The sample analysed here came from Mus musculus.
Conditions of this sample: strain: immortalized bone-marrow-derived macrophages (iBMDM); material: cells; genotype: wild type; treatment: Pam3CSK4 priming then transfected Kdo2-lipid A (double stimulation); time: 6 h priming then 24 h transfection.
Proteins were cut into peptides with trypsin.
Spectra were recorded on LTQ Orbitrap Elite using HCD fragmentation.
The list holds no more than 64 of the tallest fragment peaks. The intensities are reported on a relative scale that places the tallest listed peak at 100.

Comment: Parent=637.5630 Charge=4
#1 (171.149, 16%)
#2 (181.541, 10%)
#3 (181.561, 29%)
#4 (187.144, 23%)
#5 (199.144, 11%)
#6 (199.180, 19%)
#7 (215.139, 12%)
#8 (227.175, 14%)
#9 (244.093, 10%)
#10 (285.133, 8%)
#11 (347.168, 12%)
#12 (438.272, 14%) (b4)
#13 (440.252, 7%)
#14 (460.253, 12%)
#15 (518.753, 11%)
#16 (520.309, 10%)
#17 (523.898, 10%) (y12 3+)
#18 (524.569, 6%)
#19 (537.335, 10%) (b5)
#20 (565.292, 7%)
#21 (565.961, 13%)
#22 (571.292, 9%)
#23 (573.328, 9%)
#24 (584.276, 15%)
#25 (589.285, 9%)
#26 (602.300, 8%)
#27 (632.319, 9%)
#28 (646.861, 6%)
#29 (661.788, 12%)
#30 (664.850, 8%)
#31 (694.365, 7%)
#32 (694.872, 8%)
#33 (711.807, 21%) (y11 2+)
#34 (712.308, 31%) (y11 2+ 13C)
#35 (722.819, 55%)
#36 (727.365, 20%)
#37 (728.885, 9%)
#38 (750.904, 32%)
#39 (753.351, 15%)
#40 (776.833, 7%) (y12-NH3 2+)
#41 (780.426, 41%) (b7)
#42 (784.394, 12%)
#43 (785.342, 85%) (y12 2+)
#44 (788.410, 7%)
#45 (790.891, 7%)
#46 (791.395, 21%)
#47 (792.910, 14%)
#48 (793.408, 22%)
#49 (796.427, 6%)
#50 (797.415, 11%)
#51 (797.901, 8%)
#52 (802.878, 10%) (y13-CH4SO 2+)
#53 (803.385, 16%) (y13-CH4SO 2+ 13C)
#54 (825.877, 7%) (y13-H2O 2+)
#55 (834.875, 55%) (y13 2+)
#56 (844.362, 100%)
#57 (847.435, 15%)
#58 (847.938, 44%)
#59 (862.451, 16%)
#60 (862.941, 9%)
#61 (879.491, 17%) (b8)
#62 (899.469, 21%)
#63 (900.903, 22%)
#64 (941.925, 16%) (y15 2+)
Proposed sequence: (+57.02)-GPLLVQDVVFTDEM(+15.99)AHFDRER
Probability correct: 0.30
Could also be: anything else (0.70)